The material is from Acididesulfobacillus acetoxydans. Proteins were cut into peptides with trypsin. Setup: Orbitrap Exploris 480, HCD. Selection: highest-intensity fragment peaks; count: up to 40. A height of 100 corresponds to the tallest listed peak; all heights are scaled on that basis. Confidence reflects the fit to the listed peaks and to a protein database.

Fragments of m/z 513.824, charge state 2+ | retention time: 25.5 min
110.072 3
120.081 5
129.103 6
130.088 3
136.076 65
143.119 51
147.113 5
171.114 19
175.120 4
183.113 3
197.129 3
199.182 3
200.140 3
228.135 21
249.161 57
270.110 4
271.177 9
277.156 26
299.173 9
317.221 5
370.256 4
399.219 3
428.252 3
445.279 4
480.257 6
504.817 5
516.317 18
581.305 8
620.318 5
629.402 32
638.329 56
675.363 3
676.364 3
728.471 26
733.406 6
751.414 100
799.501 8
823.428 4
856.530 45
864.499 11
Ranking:
1. GLGAVLAQGIK 0.99
Elemental formula: C46H83N13O13; Calculated mass: 1025.6233 Da; Protein: Aldehyde ferredoxin oxidoreductase (DEACI_2789, A0A8S0W5Q3); Taxon: Acididesulfobacillus acetoxydans; Measured neutral mass: 1025.633 Da
Interpreted peaks: 129.103 y1-H2O; 130.088 y1-NH3; 143.119 a2; 147.113 y1; 171.114 b2; 200.140 a3; 228.135 b3; 271.177 a4; 299.173 b4; 317.221 y3; 428.252 y4-NH3; 445.279 y4; 504.817 prec-H2O++; 516.317 y5; 629.402 y6; 728.471 y7; 799.501 y8; 856.530 y9